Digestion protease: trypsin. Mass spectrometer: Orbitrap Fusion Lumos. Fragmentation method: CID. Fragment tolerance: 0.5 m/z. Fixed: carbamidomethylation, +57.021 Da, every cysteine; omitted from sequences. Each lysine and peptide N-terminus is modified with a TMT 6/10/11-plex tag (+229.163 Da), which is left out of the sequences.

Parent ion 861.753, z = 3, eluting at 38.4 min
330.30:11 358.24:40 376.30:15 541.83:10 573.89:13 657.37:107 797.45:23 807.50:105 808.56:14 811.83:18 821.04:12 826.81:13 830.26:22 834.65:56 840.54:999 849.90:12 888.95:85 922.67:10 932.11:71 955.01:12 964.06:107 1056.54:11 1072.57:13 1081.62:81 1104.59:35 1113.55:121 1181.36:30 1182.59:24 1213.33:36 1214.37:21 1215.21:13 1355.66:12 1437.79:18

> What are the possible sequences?
QPSDGM[+15.9949]ERPSSLMDSSQEK
Probability: 95%

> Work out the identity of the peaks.
- y1, 376.30
- b4, 657.37
- y12 2+, 797.45
- y5, 807.50
- y5 13C, 808.56
- b14 2+, 888.95
- y15 2+, 964.06
- y18 2+, 1113.55
- y11, 1437.79

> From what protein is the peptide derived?
Regulation of nuclear pre-mRNA domain-containing protein 2 (RPRD2, Q5VT52), residues 802 to 820.